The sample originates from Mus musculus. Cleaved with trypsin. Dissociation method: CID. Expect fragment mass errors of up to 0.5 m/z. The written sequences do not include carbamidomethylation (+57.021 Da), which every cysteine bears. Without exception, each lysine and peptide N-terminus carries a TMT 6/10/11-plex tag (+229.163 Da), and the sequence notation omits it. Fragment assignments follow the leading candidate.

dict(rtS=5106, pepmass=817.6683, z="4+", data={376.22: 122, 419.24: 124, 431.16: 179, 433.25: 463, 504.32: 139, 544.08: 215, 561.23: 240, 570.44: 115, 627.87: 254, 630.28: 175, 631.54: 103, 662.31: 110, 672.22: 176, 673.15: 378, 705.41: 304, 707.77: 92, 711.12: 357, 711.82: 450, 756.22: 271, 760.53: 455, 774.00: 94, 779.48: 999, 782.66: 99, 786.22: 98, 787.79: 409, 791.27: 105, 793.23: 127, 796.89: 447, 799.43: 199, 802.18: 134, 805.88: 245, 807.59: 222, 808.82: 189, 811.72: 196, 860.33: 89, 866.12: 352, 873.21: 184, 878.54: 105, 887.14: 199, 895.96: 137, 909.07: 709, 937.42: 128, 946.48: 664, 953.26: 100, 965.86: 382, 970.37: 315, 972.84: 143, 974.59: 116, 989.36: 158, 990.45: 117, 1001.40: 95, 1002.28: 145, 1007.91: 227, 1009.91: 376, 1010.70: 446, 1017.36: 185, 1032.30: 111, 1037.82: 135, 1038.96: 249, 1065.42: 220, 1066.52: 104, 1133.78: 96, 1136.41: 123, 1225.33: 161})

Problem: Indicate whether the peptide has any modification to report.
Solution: No, nothing to report.

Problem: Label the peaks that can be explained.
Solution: 431.16 y4; 570.44 b7^2; 627.87 b8^2; 630.28 b11^3; 631.54 b3; 672.22 y6 or y15^3; 673.15 b12^3; 756.22 y17^3; 760.53 b14^3; 779.48 b15^3; 866.12 b17^3; 909.07 b18^3; 946.48 b19^3; 970.37 b20^3; 989.36 y9 or b21^3; 1007.91 y15^2; 1065.42 y16^2; 1133.78 y17^2; 1225.33 b16^2

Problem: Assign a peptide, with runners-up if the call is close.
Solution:
  CQILEEHDFKEEDFGLFQLAGQR	99%

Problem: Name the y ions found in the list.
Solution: y4, y15, y16 and y17.

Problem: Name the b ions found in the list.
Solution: b3, b7, b8, b11, b12, b14, b15, b16, b17, b18, b19 and b20.

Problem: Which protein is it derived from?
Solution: Glomulin (Glmn, Q8BZM1), residues 13 to 35.